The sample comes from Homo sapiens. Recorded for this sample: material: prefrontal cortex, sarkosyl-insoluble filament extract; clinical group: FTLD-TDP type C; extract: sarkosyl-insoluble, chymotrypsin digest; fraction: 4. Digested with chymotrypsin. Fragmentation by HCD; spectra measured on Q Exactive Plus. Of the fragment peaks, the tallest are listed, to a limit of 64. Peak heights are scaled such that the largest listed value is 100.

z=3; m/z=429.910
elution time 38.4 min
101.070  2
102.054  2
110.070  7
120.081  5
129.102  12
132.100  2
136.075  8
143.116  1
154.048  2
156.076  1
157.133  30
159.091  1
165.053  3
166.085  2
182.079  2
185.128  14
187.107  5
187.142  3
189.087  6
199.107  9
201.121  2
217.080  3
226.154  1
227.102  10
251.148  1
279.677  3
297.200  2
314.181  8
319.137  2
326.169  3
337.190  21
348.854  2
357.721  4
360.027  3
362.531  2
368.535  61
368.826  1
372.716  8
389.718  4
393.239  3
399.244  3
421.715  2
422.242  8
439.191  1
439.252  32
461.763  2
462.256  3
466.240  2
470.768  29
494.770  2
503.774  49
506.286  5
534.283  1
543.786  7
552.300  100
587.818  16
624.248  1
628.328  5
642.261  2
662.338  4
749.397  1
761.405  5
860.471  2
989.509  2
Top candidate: LAPEVVGRQRY
Probability: 99%
Runners-up: -
Formula: C57H94N18O16 | Calculated mass: 1286.7095 Da | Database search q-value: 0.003 | Residues the ladder does not order: V6-R8, Q9-R10
Fragment annotation:
101.070	immonium Q
102.054	immonium E
136.075	immonium Y
157.133	a2
182.079	y1
185.128	b2
199.107	internal-PE-CO
227.102	internal-PE
326.169	internal-PEV
368.535	y9(3+)
389.718	y6(2+)
439.252	y7(2+)
466.240	y3
494.770	y8-H2O(2+)
503.774	y8(2+)
543.786	y9-NH3(2+)
552.300	y9(2+)
587.818	y10(2+)
662.338	y5-NH3
761.405	y6-NH3
860.471	y7-NH3
989.509	y8-NH3